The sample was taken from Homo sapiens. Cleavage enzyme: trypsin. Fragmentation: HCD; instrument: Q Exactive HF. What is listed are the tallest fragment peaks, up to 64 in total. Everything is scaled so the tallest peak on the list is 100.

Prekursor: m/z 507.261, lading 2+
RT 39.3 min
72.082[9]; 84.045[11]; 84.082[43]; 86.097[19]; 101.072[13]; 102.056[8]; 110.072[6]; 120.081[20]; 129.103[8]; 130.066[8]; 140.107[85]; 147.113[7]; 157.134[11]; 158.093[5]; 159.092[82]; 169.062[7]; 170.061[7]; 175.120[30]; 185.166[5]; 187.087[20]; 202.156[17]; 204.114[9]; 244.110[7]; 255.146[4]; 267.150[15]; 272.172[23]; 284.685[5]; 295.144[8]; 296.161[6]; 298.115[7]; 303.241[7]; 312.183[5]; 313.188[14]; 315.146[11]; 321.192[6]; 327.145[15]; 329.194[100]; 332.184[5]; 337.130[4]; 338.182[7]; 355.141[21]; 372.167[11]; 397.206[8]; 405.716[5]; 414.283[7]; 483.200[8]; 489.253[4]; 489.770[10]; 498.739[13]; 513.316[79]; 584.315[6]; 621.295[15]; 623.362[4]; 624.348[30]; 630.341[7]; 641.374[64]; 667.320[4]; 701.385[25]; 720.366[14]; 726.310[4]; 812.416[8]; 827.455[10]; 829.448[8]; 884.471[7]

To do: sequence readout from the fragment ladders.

Neutral precursor mass: 1012.507 Da, from m/z 507.261 at charge 2+.

y series, read from the C-terminus, starting from water plus a proton (19.018):
y1 175.120: +156.102 = R
y2 272.172: +97.052 = P
y3 329.194: +57.022 = G
y ion 513.316: +184.122 = tentatively A + L/I, order unknown
y ion 641.374: +128.058 = Q
y ion 827.455: +186.081 = W
y ion 884.471: +57.016 = G
Remainder from the last y ion to MH+: 129.04 = E

These singly charged ions give only part of the sequence: EGWQ[184.122]GPR.

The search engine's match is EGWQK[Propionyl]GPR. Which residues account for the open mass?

184.122 = K[Propionyl] (calculated 184.121)
Peptide mass: 1012.509 Da (calculated).

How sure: probable
Peak labels: 175.12 is y1; 272.17 is y2; 329.19 is y3; 513.32 is y4; 641.37 is y5; 321.19 is y5^2; 827.46 is y6; 884.47 is y7; 158.09 is y1-NH3; 255.15 is y2-NH3; 624.35 is y5-NH3; 405.72 is y6-NH3^2; 169.06 is b2-H2O; 355.14 is b3-H2O; 483.20 is b4-H2O; 667.32 is b5-H2O; 102.06 is a1; 244.11 is internal-GW; 313.19 is internal-QK[Propionyl]; 315.15 is internal-WQ; 372.17 is internal-GWQ; 84.05 is imm E-H2O; 101.07 is imm Q; 159.09 is imm W